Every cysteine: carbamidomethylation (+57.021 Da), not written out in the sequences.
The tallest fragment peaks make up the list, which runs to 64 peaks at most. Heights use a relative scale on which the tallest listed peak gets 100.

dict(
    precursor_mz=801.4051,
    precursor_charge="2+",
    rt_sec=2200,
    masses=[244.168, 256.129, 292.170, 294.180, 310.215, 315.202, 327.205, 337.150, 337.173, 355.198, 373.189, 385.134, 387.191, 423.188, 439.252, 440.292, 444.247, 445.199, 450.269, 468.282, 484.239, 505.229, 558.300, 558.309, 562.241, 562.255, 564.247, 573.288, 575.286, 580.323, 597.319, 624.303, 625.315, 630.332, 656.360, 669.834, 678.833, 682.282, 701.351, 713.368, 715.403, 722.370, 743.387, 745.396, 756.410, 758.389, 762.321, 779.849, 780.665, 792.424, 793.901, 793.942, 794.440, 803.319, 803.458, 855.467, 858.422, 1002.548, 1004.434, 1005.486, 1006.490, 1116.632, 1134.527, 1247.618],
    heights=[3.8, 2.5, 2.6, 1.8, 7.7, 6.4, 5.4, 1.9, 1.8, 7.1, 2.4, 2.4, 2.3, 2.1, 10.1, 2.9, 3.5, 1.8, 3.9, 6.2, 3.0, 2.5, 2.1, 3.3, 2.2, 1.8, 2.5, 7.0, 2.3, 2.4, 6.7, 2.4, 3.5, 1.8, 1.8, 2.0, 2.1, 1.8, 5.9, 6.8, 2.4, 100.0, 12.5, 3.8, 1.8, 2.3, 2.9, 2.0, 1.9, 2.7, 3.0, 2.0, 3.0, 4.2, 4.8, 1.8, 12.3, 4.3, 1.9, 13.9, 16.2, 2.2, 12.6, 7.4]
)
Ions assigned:
m/z 244.168: y2
m/z 256.129: b3
m/z 310.215: int(PVL)
m/z 315.202: y3
m/z 327.205: a4
m/z 355.198: b4
m/z 439.252: int(PVLE)
m/z 444.247: y4
m/z 450.269: b5-18
m/z 468.282: b5
m/z 505.229: int(LEFD)
m/z 573.288: y5
m/z 597.319: b6
m/z 624.303: y11^2+
m/z 701.351: int(PVLEFD)
m/z 713.368: y13-18^2+
m/z 722.370: y13^2+
m/z 743.387: y7
m/z 858.422: y8
m/z 1005.486: y9
m/z 1006.490: y9 isotope
m/z 1134.527: y10
m/z 1247.618: y11
Suggested sequence: SAPVLEFDAVEEAPK [99%]
Precursor mass error: -1.8 ppm
Backbone bonds with an ion: 11 of 14
Order taken from the database: S1-A2, A9-V10, P14-K15

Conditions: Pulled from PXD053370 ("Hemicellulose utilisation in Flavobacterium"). Sample organism: Flavobacterium sp. F52. The proteins had been digested by trypsin. Measurements were performed with Orbitrap Fusion as the instrument.